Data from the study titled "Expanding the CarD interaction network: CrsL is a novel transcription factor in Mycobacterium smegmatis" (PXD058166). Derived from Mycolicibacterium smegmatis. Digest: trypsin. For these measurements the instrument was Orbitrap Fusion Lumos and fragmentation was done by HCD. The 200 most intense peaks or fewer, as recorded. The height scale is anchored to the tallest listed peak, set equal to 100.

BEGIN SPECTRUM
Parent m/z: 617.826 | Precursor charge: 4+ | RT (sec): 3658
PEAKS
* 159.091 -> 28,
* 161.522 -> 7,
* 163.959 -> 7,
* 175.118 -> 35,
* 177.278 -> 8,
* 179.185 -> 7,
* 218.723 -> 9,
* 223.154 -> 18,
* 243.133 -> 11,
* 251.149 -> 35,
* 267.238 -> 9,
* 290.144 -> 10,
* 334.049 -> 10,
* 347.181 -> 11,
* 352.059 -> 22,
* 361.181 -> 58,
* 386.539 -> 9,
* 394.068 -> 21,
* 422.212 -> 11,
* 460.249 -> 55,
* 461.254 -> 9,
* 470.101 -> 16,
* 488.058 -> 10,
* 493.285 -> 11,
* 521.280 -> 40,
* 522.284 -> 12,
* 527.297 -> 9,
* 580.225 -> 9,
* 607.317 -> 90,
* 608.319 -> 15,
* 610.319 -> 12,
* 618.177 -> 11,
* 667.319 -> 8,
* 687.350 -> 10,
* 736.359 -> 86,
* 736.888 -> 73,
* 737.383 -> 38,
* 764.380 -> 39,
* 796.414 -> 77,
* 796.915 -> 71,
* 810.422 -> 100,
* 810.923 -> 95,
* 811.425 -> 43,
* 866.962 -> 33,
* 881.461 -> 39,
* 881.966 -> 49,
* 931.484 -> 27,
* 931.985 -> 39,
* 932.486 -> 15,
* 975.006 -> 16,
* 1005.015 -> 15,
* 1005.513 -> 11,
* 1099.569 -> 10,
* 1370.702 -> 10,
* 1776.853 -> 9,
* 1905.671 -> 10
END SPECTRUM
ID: HLNGVWGLGERPGVFIEFVADR (prob. 0.99)
Modifications: none; Elemental formula: C114H170N32O30; Calculated monoisotopic mass: 2467.2761 Da; Backbone bonds with an ion: 16 of 21; Measured neutral mass: 2467.275 Da; Order not shown by the fragments: H1-L2, N3-G4, G9-R11, P12-G13
Ions assigned:
810.422,b15^2
810.923,b15^2 13C
607.317,y5
736.359,y6
796.414,y14^2
736.888,b14^2
796.915,y14^2 13C
361.181,y3
460.249,y4
881.966,y16^2 13C
811.425,b15^2 13C2
521.280,b5
764.380,b7
931.985,b17^2 13C
881.461,y16^2
175.118,y1
251.149,b2
866.962,b16^2
159.091,Imm-W
931.484,b17^2
223.154,a2
1005.015,b18^2
608.319,y5 13C
932.486,b17^2 13C2
522.284,b5 13C
610.319,b11^2
422.212,b4
243.133,int. IE
493.285,a5
1005.513,b18^2 13C
347.181,b3-H2O
290.144,y2
687.350,b13^2
461.254,y4 13C